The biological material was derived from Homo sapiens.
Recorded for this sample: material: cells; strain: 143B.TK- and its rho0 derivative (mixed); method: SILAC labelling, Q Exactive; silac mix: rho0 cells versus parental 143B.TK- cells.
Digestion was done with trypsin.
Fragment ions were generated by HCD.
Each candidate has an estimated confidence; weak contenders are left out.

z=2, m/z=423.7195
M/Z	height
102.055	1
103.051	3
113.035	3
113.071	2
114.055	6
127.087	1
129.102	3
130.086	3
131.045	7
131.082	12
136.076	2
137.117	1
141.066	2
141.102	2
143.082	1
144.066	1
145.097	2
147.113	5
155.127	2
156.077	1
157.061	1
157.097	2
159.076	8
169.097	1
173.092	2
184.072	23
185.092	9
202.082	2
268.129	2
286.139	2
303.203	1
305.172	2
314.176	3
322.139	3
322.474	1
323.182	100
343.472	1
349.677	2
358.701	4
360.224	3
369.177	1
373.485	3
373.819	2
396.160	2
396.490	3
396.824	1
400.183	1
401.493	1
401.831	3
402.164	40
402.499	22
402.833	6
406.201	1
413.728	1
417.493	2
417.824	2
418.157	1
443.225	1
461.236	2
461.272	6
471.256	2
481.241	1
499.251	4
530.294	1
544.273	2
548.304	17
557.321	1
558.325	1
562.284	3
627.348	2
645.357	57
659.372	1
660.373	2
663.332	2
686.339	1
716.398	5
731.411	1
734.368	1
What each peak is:
- y1, 147.113
- y3, 303.203
- y4, 360.224
- y5, 461.272
- y6, 548.304
- y7, 645.357
- y7^2, 323.182
- y8, 716.398
- y8^2, 358.701
- b1, 131.045
- b2, 202.082
- y1-H2O, 129.102
- y1-NH3, 130.086
- y6-H2O, 530.294
- y7-H2O, 627.348
- y7-H2O^2, 314.176
- b2-H2O, 184.072
- a1, 103.051
- int. TG-CO, 131.082
- int. TG-H2O, 141.066
- int. AP-CO, 141.102
- int. GV, 157.097
- int. TG, 159.076
- int. AP, 169.097
- int. PS, 185.092
- int. PST-H2O, 268.129
- int. PST, 286.139
- int. PSTGG, 400.183
- int. PSTGGV, 499.251
Top hit: [Carbamyl]-SAPSTGGVK, probability 0.99
Elemental formula: C34H59N11O14
Calculated monoisotopic mass: 845.4243 Da
Precursor error: +0.2 ppm
Bond coverage: 7 of 8
Source protein: Histone H3.3 (H3-3A, P84243)
Precursor neutral mass: 845.424 Da